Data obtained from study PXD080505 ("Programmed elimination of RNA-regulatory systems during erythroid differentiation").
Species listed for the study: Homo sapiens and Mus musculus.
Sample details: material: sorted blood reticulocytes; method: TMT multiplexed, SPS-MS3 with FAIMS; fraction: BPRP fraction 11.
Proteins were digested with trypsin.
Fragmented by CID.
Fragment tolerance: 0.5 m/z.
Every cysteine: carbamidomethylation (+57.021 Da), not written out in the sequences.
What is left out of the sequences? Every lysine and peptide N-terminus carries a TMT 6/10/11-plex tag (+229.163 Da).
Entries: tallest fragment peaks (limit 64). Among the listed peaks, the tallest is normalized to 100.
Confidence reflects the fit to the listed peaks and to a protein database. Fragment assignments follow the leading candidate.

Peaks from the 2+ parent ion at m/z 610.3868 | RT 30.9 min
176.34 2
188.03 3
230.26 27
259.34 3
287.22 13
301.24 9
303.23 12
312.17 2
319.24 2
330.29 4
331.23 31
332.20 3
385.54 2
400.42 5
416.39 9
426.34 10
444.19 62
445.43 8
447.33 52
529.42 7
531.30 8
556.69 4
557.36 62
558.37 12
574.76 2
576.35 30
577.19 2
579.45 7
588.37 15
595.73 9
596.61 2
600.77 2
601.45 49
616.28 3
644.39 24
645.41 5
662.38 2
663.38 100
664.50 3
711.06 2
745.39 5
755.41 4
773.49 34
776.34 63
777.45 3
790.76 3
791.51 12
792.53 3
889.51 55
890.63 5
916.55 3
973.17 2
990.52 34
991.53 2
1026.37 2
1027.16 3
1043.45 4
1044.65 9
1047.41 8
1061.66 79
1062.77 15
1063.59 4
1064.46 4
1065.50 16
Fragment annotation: 303.23 is a1, 331.23 is b1, 416.39 is a2, 426.34 is b2-H2O, 444.19 is b2, 447.33 is y2, 529.42 is a3, 557.36 is b3, 576.35 is y3, 577.19 is y3+i, 601.45 is parent-H2O^2, 644.39 is b4, 663.38 is y4, 664.50 is y4+i, 755.41 is b5-H2O, 773.49 is b5, 776.34 is y5, 777.45 is y5+i, 889.51 is y6, 890.63 is y6+i
Candidate peptides:
1) TLLSEAK (0.98)
Residues the ladder does not order: A6-K7